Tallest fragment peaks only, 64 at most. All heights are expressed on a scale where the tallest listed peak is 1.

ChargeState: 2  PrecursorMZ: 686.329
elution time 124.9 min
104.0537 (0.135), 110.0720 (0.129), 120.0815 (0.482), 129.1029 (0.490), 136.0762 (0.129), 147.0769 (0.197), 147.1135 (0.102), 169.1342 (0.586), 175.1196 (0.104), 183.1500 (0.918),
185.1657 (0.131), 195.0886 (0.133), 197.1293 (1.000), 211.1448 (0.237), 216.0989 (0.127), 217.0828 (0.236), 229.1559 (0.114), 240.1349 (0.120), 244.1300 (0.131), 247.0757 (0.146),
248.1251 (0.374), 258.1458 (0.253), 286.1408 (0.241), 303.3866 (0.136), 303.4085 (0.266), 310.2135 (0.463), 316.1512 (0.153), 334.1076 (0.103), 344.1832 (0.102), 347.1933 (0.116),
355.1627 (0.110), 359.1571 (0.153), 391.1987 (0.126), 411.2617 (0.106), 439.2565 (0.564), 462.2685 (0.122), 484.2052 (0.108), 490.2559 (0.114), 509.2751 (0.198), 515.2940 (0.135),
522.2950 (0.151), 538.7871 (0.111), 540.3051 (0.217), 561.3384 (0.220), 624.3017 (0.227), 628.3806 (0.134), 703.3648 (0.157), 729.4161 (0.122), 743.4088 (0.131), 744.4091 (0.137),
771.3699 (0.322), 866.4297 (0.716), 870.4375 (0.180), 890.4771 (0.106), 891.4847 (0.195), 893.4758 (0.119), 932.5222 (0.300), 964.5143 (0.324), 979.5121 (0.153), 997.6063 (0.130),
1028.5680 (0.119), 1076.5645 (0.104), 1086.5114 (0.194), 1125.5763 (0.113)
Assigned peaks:
ion	m/z
imm F	120.0815
y3-H2O	216.0989
a3	258.1458
b3	286.1408
b4-H2O	355.1627
b5-H2O	484.2052
y5	509.2751
y6	624.3017
y7	771.3699
y8	870.4375
y10	1086.5114
Ranking:
#1 DGISEVFDKFGGT (confidence 0.90)
Formula: C61H90N14O22 | Calculated mass: 1370.6354 Da | Bonds covered: 5 of 12 | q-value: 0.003 | From protein: Aconitate hydratase, mitochondrial (mAcon1, Q9VIE8) | Protein positions: 438-450 | Organism: Drosophila melanogaster | Observed mass: 1370.643 Da | Termini: one end was not made by the enzyme | Order taken from the database: D1-I3, S4-E5, K9-T13

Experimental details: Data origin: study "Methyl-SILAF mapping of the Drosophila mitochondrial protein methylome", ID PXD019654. The material is from Drosophila melanogaster. Enzyme: trypsin. The data were collected using HCD fragmentation.